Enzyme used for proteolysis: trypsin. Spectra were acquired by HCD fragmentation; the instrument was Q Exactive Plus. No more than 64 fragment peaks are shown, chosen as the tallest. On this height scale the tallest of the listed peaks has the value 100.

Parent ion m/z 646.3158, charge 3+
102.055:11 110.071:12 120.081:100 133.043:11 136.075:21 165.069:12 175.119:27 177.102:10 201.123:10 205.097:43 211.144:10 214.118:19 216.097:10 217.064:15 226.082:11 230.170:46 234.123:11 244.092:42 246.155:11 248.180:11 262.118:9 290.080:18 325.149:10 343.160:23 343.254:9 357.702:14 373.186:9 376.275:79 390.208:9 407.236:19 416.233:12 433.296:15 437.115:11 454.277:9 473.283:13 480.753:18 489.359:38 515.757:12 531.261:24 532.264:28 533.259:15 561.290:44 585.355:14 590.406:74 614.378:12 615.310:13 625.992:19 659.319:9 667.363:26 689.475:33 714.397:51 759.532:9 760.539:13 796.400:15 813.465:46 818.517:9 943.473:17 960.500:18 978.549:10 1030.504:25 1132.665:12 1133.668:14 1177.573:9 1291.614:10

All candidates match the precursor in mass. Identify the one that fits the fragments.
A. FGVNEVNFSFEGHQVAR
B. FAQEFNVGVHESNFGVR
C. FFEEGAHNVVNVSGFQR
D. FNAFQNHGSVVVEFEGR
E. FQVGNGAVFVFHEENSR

Option A.

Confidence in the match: 99%
Ion assignments: y1 +R 175.119, y2 +A 246.155, y4 +QV 473.283, y6 +GH 667.363, y7 +E 796.400, y8 +F 943.473, y9 +S 1030.504, y9++ 515.757, y10 +F 1177.573, y11 +N 1291.614, b2 +FG 205.097, a2 177.102, internal-VNE-H2O 325.149, internal-VNE 343.160, immonium E 102.055, immonium H 110.071, immonium F 120.081